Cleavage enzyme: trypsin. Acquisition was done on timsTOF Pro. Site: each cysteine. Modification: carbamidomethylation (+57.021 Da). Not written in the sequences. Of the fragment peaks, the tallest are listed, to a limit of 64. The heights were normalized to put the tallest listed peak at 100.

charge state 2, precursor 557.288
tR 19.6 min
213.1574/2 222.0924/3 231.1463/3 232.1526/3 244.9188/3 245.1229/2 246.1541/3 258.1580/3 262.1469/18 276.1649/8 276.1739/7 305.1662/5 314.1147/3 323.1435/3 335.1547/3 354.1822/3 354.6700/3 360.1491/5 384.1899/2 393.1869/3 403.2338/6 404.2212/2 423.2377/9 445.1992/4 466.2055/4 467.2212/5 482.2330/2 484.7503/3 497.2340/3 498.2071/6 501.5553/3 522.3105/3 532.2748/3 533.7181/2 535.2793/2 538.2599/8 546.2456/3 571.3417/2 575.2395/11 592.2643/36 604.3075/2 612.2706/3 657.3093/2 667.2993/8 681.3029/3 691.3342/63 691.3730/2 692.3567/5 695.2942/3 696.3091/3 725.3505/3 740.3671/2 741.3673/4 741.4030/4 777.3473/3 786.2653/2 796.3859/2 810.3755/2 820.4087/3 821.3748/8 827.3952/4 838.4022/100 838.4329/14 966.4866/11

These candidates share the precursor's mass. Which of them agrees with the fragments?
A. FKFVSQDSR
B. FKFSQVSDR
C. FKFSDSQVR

A fits best. b and y ions with a match: 8 for A, 6 for B and 6 for C.

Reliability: highly likely
Annotated peaks: y2 (262.15), y5 (592.26), y6 (691.33), y7 (838.40), y8 (966.49), b2 (276.17), b3 (423.24), b4 (522.31), y2-NH3 (245.12), y3-NH3 (360.15), y5-NH3 (575.24), y7-H2O (820.41), y7-NH3 (821.37), b2-H2O (258.16)